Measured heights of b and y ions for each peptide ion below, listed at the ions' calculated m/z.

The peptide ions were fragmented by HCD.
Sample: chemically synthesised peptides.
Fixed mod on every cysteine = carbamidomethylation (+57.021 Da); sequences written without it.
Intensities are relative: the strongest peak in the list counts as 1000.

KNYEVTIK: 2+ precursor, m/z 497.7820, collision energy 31
	147.113[621] (y1)
	243.145[80] (b2)
	260.197[207] (y2)
	361.245[253] (y3)
	368.187[23] (b6++)
	406.208[34] (b3)
	460.313[184] (y4)
	535.251[69] (b4)
	589.356[138] (y5)
	634.320[138] (b5)
	735.367[218] (b6)
	752.419[540] (y6)
	848.451[138] (b7)
	866.462[1000] (y7)

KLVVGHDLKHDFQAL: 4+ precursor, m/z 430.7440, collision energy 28
	132.102[1000] (y1)
	203.139[238] (y2)
	242.186[100] (b2)
	317.705[100] (b6++)
	341.255[88] (b3)
	375.219[162] (b7++)
	414.903[25] (b11+++)
	431.761[38] (b8++)
	440.323[25] (b4)
	463.926[225] (b12+++)
	478.266[112] (y4)
	486.269[50] (y8++)
	506.612[725] (b13+++)
	530.291[775] (b14+++)
	531.291[50] (y14+++)
	621.851[75] (b11++)
	634.404[25] (b6)
	695.385[225] (b12++)
	749.430[38] (b7)
	759.415[112] (b13++)

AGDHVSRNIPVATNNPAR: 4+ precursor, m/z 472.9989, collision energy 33
	129.066[70] (b2)
	172.108[140] (y3++)
	175.119[320] (y1)
	229.130[50] (y4++)
	244.093[30] (b3)
	246.156[140] (y2)
	286.151[20] (y5++)
	343.209[710] (y3)
	381.152[60] (b4)
	419.202[340] (b8++)
	440.234[100] (b13+++)
	457.252[320] (y4)
	475.744[1000] (b9++)
	480.220[80] (b5)
	516.262[40] (b15+++)
	524.270[520] (b10++)
	571.295[220] (y5)
	572.292[60] (b17+++)
	573.804[450] (b11++)
	609.323[220] (b12++)
	659.847[50] (b13++)
	672.342[60] (y6)
	716.868[40] (b14++)
	743.379[50] (y7)
	822.416[30] (b16++)
	837.396[110] (b8)
	950.480[290] (b9)
	1052.585[20] (y10)
	1146.601[40] (b11)

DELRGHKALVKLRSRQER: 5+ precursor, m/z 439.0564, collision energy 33
	175.119[120] (y1)
	245.077[80] (b2)
	304.162[10] (y2)
	338.180[20] (y5++)
	354.675[30] (b6++)
	391.239[60] (y9+++)
	418.722[170] (b7++)
	428.933[280] (y10+++)
	452.613[1000] (y11+++)
	454.241[60] (b8++)
	472.773[30] (y7++)
	495.311[320] (y12+++)
	510.783[10] (b9++)
	514.262[30] (b4)
	536.820[70] (y8++)
	540.997[20] (y13+++)
	560.004[40] (y14+++)
	571.283[40] (b5)
	586.355[100] (y9++)
	587.352[20] (b15+++)
	642.897[80] (y10++)
	678.415[80] (y11++)
	708.342[100] (b6)

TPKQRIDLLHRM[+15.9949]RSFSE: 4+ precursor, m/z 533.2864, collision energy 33
	148.060[138] (y1)
	199.108[172] (b2)
	235.092[69] (y2)
	420.240[138] (b7++)
	559.295[69] (y13+++)
	601.981[483] (y14+++)
	644.679[1000] (y15+++)
	646.332[207] (y10++)
	677.030[828] (y16+++)
	703.846[69] (y11++)

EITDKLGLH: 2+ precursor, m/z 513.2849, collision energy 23
	156.077[500] (y1)
	243.134[320] (b2)
	269.161[40] (y2)
	284.184[20] (y5++)
	326.182[150] (y3)
	341.698[10] (y6++)
	344.182[40] (b3)
	392.222[350] (y7++)
	439.266[120] (y4)
	448.764[180] (y8++)
	459.209[40] (b4)
	567.361[140] (y5)
	587.304[20] (b5)
	682.388[200] (y6)
	700.388[50] (b6)
	757.409[30] (b7)
	783.436[1000] (y7)
	870.493[200] (b8)

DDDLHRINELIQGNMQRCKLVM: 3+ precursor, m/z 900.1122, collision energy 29
	249.127[105] (y2)
	554.755[421] (b9++)
	611.297[737] (b10++)
	667.839[316] (b11++)
	731.868[263] (b12++)
	760.379[105] (b13++)
	817.400[1000] (b14++)
	1025.000[53] (b17++)
	1169.063[211] (b19++)
	1221.586[53] (b10)
	1225.605[53] (b20++)
	1236.601[105] (y10)

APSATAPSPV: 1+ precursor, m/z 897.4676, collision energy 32
	169.097[60] (b2)
	215.139[1000] (y2)
	256.129[190] (b3)
	302.171[120] (y3)
	327.166[90] (b4)
	399.224[570] (y4)
	428.214[300] (b5)
	470.261[180] (y5)
	499.251[490] (b6)
	571.309[20] (y6)
	596.304[30] (b7)
	642.346[20] (y7)
	683.336[140] (b8)
	826.430[20] (y9)

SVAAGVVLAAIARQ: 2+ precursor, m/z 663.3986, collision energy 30
	147.076[120] (y1)
	187.108[330] (b2)
	258.145[470] (b3)
	303.178[110] (y2)
	329.182[110] (b4)
	374.215[200] (y3)
	386.203[160] (b5)
	485.272[190] (b6)
	487.299[220] (y4)
	558.336[420] (y5)
	584.340[60] (b7)
	629.373[650] (y6)
	697.424[30] (b8)
	742.457[770] (y7)
	768.461[20] (b9)
	839.499[20] (b10)
	841.525[1000] (y8)
	940.594[170] (y9)
	997.615[500] (y10)
	1068.652[210] (y11)
	1139.690[200] (y12)
	1179.721[50] (b13)

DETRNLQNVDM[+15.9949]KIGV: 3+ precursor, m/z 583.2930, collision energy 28
	118.086[111] (y1)
	175.108[167] (y2)
	245.077[333] (b2)
	339.678[56] (y6++)
	365.180[167] (b6++)
	389.212[111] (y7++)
	416.287[111] (y4)
	429.209[222] (b7++)
	486.231[333] (b8++)
	502.226[56] (b4)
	535.765[111] (b9++)
	563.322[222] (y5)
	616.269[278] (b5)
	678.349[1000] (y6)
	729.353[444] (b6)
	752.401[222] (y13++)
	777.417[167] (y7)
	787.386[167] (b13++)
	857.411[500] (b7)
	891.460[333] (y8)
	971.454[389] (b8)

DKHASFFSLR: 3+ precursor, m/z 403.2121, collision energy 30
	175.119[260] (y1)
	188.121[20] (y3++)
	191.098[20] (b3++)
	244.129[30] (b2)
	261.655[40] (y4++)
	270.132[60] (b5++)
	288.203[140] (y2)
	343.666[40] (b6++)
	375.235[1000] (y3)
	381.188[60] (b3)
	452.225[60] (b4)
	522.303[740] (y4)
	539.257[80] (b5)
	546.801[70] (y9++)
	669.372[160] (y5)
	686.326[70] (b6)
	756.404[60] (y6)
	827.441[20] (y7)

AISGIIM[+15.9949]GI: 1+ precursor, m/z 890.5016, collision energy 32
	185.128[130] (b2)
	189.123[20] (y2)
	272.160[210] (b3)
	329.182[890] (b4)
	336.159[780] (y3)
	442.266[1000] (b5)
	449.243[520] (y4)
	555.350[210] (b6)
	619.348[30] (y6)
	702.385[70] (b7)
	706.380[90] (y7)
	759.407[40] (b8)

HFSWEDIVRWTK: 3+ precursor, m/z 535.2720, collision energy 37
	147.113[200] (y1)
	248.160[100] (y2)
	279.627[40] (b4++)
	285.135[1000] (b2)
	344.148[10] (b5++)
	345.208[50] (y5++)
	372.167[160] (b3)
	401.750[130] (y6++)
	434.240[90] (y3)
	459.264[30] (y7++)
	523.785[30] (y8++)
	558.246[160] (b4)
	585.788[110] (b9++)
	590.341[250] (y4)
	616.825[60] (y9++)
	660.341[100] (y10++)
	678.828[10] (b10++)
	687.289[100] (b5)
	689.409[490] (y5)
	729.352[20] (b11++)
	733.875[40] (y11++)
	802.315[260] (b6)
	802.493[230] (y6)
	915.400[30] (b7)
	917.520[330] (y7)
	1046.563[280] (y8)
	1232.642[50] (y9)
	1319.674[40] (y10)